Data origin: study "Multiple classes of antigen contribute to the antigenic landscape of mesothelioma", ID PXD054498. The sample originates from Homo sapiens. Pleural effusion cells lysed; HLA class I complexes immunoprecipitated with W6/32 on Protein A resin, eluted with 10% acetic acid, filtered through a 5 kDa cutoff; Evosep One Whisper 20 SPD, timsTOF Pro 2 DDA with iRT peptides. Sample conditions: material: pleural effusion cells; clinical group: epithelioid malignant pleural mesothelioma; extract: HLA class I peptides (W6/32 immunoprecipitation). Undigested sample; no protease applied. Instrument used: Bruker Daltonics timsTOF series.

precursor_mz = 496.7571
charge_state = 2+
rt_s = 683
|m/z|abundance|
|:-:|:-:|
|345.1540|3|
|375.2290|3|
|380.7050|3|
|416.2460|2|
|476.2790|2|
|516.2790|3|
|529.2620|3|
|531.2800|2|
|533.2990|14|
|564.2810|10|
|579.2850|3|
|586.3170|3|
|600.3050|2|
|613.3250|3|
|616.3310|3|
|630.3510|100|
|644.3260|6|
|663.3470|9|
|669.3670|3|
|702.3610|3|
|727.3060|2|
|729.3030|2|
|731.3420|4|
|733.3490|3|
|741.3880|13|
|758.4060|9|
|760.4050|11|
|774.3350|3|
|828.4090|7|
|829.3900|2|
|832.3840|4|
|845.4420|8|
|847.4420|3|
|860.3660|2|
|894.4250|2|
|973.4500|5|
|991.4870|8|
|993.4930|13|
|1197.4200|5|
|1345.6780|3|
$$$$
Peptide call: FSQPGTISR
Confidence: confident
Alternatives: -
PTMs: none
Precursor mass error: -9.1 ppm
Matched intensity: 57%
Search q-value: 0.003
Source protein: Histone-lysine N-methyltransferase 2C (KMT2C, Q8NEZ4)
Residues: 2116-2124
Neutral mass: 991.500 Da
Order not shown by the fragments: I7-R9
Identified fragments:
345.1540	b_3-H2O
375.2290	y_3
476.2790	y_4
516.2790	y_5-NH3
533.2990	y_5
613.3250	y_6-NH3
630.3510	y_6
741.3880	y_7-NH3
758.4060	y_7
828.4090	y_8-NH3
845.4420	y_8